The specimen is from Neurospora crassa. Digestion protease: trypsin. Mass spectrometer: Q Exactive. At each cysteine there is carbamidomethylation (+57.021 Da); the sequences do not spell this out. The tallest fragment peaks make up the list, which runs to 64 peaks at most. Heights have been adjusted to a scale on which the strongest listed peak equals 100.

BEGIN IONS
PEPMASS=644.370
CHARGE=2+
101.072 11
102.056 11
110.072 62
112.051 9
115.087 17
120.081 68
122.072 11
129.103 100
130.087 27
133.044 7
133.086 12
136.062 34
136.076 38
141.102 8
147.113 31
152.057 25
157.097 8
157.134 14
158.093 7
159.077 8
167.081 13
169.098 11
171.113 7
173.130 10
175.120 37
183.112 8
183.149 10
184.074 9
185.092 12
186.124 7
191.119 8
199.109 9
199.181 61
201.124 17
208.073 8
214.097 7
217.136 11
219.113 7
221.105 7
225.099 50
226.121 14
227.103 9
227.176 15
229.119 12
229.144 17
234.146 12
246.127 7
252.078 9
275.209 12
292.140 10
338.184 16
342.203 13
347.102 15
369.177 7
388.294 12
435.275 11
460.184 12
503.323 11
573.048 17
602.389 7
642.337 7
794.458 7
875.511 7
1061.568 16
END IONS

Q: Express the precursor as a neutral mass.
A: The neutral mass is 1286.725 Da, from (m/z − 1.00728) × 2.

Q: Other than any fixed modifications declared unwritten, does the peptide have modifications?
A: The answer is no.

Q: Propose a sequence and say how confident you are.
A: LLDACLVDLKK
Confidence: almost certain

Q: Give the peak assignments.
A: 129.103 y1-H2O, 199.181 a2, 147.113 y1, 130.087 y1-NH3, 1061.568 y9, 227.176 b2, 342.203 b3, 388.294 y3, 275.209 y2, 503.323 y4, 602.389 y5, 875.511 y7, 133.044 imm. C(cam)

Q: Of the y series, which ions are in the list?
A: y1, y2, y3, y4, y5, y7 and y9.